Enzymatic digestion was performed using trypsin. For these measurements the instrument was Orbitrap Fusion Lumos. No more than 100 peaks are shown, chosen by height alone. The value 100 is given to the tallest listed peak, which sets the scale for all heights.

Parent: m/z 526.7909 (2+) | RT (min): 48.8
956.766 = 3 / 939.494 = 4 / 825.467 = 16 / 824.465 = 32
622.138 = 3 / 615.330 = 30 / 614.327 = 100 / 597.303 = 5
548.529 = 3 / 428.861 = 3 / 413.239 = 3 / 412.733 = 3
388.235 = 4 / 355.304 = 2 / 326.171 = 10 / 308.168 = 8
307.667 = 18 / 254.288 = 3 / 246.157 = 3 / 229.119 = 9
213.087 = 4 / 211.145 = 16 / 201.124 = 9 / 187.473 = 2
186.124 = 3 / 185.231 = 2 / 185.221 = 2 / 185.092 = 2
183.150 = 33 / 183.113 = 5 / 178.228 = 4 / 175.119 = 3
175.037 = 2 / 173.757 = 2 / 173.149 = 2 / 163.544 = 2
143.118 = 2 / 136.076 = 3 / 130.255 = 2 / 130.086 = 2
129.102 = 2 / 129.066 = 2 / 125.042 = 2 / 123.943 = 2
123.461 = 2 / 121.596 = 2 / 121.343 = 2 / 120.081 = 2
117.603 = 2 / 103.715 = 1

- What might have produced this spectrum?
  IDPLPEVNR
ID confidence: 99%

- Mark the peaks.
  {"175.119": "y1", "183.150": "internal PL-CO", "185.092": "internal DP-CO", "201.124": "a2", "211.145": "internal PL", "213.087": "internal DP", "229.119": "b2", "307.667": "y5++", "308.168": "y5++ 13C", "326.171": "b3", "388.235": "y3", "412.733": "y7++", "597.303": "y5-NH3", "614.327": "y5", "615.330": "y5 13C", "824.465": "y7", "825.467": "y7 13C", "939.494": "y8"}

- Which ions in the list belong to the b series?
  b2 and b3.

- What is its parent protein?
  Dynein heavy chain, putative (PBANKA_0601200, A0A509AER1), residues 4967 to 4975.

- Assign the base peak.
  The ion y5 gives the peak at m/z 614.327; it corresponds to the last 5 residues (PEVNR), charge 1+.

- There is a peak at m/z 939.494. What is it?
  m/z 939.494 is y8: the last 8 residues (DPLPEVNR), charge 1+.